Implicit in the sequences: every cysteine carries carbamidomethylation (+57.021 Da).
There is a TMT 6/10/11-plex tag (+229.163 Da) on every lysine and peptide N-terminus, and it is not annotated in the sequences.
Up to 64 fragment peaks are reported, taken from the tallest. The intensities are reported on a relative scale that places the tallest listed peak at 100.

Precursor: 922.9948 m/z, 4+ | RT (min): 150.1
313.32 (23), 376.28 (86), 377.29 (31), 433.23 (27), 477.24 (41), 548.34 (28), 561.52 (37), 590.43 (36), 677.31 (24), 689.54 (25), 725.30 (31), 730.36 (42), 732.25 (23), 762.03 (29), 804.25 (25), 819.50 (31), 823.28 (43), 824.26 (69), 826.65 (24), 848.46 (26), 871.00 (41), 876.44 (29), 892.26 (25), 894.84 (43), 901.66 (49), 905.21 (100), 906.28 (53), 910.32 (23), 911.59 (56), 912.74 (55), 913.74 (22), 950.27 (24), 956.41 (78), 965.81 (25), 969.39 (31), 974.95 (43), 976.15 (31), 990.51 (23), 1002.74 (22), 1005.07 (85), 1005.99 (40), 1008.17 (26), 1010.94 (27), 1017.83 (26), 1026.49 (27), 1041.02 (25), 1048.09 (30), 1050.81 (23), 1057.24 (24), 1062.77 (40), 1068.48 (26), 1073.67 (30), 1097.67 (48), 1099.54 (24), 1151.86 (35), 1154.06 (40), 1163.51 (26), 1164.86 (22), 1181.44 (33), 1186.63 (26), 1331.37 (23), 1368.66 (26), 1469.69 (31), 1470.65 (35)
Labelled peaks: y1 +K 376.28 | y2 +G 433.23 | y3 +D 548.34 | y4 +E 677.31 | y5 +F 824.26 | y11++ 871.00 | y14++ +LVV 1026.49 | b13++ 819.50 | b14++ +L 876.44 | b16++ +VV 974.95 | y1 isotope 377.29
Putative peptide: QDPPGIDLASVEWLVVDESDKLFEDGK
Certainty: fairly high, 90%
Mods: only the fixed ones
Calculated monoisotopic mass: 3687.9492 Da
Error: +0.2 ppm
Explained intensity: 19%
Backbone bonds with an ion: 8 of 26
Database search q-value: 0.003
Protein match: Probable ATP-dependent RNA helicase DDX52 (DDX52, Q9Y2R4)
Location: 302-328
Protein's organism: Homo sapiens
Observed mass: 3687.950 Da
Residues whose order the peaks leave open: Q1-W13, D17-L22

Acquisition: The sample originates from Homo sapiens. Digest: trypsin. Acquisition details: instrument Orbitrap Fusion, fragmentation CID. Fragment masses are of low resolution, good to about 0.5 m/z.